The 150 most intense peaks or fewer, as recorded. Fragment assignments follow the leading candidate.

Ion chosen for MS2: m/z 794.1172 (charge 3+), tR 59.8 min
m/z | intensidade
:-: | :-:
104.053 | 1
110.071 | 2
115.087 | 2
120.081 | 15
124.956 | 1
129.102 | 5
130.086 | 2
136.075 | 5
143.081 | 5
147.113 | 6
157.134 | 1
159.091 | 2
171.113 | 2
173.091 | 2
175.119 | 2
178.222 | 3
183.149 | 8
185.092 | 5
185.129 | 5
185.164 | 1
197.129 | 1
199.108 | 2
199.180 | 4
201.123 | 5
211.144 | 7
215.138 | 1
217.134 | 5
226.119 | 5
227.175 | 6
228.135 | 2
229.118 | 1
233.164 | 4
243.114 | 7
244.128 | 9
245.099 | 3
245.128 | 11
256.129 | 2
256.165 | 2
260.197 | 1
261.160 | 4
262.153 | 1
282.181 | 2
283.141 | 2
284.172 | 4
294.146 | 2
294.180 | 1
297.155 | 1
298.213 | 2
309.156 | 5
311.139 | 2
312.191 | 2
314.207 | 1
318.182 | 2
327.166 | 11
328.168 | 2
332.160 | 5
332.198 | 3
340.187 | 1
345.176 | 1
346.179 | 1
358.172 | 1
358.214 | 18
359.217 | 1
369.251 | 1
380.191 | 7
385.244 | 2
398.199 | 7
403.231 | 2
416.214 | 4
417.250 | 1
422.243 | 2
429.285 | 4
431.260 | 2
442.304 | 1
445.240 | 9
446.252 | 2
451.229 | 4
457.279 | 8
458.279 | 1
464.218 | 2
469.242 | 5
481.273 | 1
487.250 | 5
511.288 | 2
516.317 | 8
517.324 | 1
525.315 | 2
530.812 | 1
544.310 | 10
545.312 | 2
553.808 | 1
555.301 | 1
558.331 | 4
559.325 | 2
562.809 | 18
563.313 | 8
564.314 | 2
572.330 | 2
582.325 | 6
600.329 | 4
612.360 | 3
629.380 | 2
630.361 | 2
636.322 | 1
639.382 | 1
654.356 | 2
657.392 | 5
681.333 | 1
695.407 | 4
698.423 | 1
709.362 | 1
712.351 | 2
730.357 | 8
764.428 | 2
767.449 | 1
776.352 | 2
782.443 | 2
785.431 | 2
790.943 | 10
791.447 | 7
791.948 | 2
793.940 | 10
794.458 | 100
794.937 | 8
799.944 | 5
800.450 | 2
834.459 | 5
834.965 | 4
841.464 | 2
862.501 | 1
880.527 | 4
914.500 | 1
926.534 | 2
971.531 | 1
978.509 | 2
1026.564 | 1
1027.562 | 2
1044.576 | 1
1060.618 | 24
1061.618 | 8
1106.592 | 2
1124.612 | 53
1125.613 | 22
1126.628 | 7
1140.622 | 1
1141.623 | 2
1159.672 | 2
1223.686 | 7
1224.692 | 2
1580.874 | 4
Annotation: y1 147.113; y2 284.172; y4 525.315; y5 654.356; y6 767.449; y7 880.527; y8 1027.562; y9 1124.612; y9^2 562.809; y10 1223.686; y13 1580.874; y13^2 790.943; y14^2 834.459; b2 143.081; b3 244.128; b4 345.176; b5 416.214; b6 487.250; b7 600.329; b11 1044.576; y1-H2O 129.102; y1-NH3 130.086; y7-H2O 862.501; y9-CH4SO 1060.618; y9-H2O 1106.592; y9-CH4SO^2 530.812; y9-H2O^2 553.808; y10-CH4SO 1159.672; b3-H2O 226.119; b4-H2O 327.166; b5-H2O 398.199; b6-H2O 469.242; b7-H2O 582.325; b8-H2O 695.407; b9-H2O 782.443; b11-H2O 1026.564; a2 115.087; int(AL-CO) 157.134; int(AT) 173.091; int(SP) 185.092; int(AL) 185.129; int(VP) 197.129; int(LL-CO) 199.180; int(LS) 201.123; int(PF-CO) 217.134; int(LL) 227.175; int(FL-CO) 233.164; int(PM(+15.99)) 245.099; int(PF) 245.128; int(AAL) 256.165; int(FL) 261.160; int(ALL) 298.213; int(LLS) 314.207; int(SPF) 332.160; int(PFL) 358.214; int(AALL) 369.251; int(ALLS) 385.244; int(LSPF) 445.240; int(PFLV) 457.279; imm M 104.053; imm H 110.071; imm F 120.081; b4-H2O M+1 328.168; int(PFL) M+1 359.217; int(PFLV) M+1 458.279; y9^2 M+1 563.313; y13^2 M+1 791.447; y13^2 M+2 791.948; y14^2 M+1 834.965; y9-CH4SO M+1 1061.618; y9 M+1 1125.613; y9 M+2 1126.628; y10 M+1 1224.692
Likeliest peptide: AATTAALLSPFLVPM(+15.99)LLEQIHK
P(correct): 0.99
Mods: oxidation on M15
Monoisotopic mass: 2379.3236 Da
Share of listed intensity explained: 58%
Bonds covered: 18 of 21
Neutral mass: 2379.330 Da
Stretches of unproven order: P10-F11, Q19-I20

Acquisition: Recorded for this sample: run type: standard; material: synthetic tryptic peptide pool. Spectra were recorded on Orbitrap Fusion ETD using HCD fragmentation. No biological sample was used; the peptides were synthesised.